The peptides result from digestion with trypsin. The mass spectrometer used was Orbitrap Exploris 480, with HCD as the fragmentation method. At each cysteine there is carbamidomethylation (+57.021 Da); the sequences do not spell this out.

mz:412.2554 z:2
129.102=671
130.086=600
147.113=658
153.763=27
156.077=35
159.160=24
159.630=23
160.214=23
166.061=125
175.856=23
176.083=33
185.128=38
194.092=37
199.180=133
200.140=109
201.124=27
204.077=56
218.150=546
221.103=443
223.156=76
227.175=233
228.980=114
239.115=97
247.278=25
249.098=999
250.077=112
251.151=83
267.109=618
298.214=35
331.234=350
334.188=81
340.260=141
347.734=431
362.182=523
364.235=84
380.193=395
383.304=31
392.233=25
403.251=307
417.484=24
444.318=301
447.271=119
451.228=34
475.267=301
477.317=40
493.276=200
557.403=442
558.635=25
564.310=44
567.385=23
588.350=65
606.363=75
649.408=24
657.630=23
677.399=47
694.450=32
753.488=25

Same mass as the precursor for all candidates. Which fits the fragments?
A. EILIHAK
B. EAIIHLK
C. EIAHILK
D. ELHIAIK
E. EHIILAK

E, EHIILAK. Ion types: b and y; matched: 6 for A, 5 for B, 6 for C, 9 for D and 11 for E.

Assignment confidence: 99%
Annotation:
147.113,y(1)+
218.150,y(2)+
331.234,y(3)+
444.318,y(4)+
557.403,y(5)+
347.734,y(6)++
267.109,b(2)+
380.193,b(3)+
493.276,b(4)+
606.363,b(5)+
677.399,b(6)+
129.102,y(1)-H2O+
130.086,y(1)-NH3+
200.140,y(2)-H2O+
201.124,y(2)-NH3+
249.098,b(2)-H2O+
362.182,b(3)-H2O+
475.267,b(4)-H2O+
588.350,b(5)-H2O+
239.115,a(2)+
649.408,a(6)+
403.251,p-H2O++
185.128,internal LA
199.180,internal II-CO
223.156,internal HI-CO
227.175,internal II
251.151,internal HI
298.214,internal ILA
340.260,internal IIL
364.235,internal HII
477.317,internal HIIL